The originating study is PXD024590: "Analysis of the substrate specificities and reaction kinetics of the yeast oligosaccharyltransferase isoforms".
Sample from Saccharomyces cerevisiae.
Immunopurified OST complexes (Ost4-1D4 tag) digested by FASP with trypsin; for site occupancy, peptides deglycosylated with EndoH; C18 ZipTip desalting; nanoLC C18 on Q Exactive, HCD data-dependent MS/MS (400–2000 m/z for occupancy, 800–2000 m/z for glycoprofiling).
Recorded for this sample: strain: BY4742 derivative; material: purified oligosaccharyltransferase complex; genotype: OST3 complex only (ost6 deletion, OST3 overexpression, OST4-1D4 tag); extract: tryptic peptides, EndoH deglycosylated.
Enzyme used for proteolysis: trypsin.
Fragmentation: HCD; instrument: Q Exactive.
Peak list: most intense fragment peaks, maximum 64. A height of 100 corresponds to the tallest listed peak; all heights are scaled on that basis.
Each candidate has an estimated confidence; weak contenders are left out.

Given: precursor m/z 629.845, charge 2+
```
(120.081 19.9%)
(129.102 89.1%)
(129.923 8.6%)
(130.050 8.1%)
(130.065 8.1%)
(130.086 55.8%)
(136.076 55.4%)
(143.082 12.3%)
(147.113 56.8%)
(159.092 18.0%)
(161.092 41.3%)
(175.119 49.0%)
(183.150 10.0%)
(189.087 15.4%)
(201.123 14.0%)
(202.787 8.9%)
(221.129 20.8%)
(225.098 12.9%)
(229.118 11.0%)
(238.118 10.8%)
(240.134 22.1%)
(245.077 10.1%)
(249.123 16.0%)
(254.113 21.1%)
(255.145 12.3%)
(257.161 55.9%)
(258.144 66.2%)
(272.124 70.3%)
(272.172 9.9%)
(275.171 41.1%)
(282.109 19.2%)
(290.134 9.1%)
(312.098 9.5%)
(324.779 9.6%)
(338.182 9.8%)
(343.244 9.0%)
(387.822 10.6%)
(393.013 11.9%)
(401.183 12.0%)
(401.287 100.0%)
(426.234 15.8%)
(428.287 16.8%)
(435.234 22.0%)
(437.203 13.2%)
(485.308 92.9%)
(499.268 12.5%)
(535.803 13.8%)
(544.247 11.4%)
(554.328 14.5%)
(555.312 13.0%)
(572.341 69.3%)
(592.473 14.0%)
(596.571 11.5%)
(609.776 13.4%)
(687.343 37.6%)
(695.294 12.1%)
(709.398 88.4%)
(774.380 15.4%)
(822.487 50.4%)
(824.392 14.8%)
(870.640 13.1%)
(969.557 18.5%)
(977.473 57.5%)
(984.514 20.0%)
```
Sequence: TSTFLHSPIQK [very high, 99%]
Modifications: none
Formula: C57H91N15O17
Explained intensity: 63%
Protein's organism: Saccharomyces cerevisiae
Residues the ladder does not order: T1-S2, P8-I9
Ions assigned: y4 at 485.308 | y1-H2O at 129.102 | y6 at 709.398 | b3-H2O at 272.124 | y5 at 572.341 | y2-NH3 at 258.144 | y1 at 147.113 | y2-H2O at 257.161 | y1-NH3 at 130.086 | y7 at 822.487 | a2 at 161.092 | y2 at 275.171 | b6 at 687.343 | internal LHSP at 435.234 | internal TF-CO at 221.129 | b9 at 984.514 | Imm-F at 120.081 | y8 at 969.557 | internal TF at 249.123 | internal SPIQ at 426.234 | b7 at 774.380 | b2 at 189.087 | y5-H2O at 554.328 | y9(2+) at 535.803 | b4 at 437.203 | y5-NH3 at 555.312 | internal HS at 225.098 | internal TFLH at 499.268 | internal LHS at 338.182 | b3 at 290.134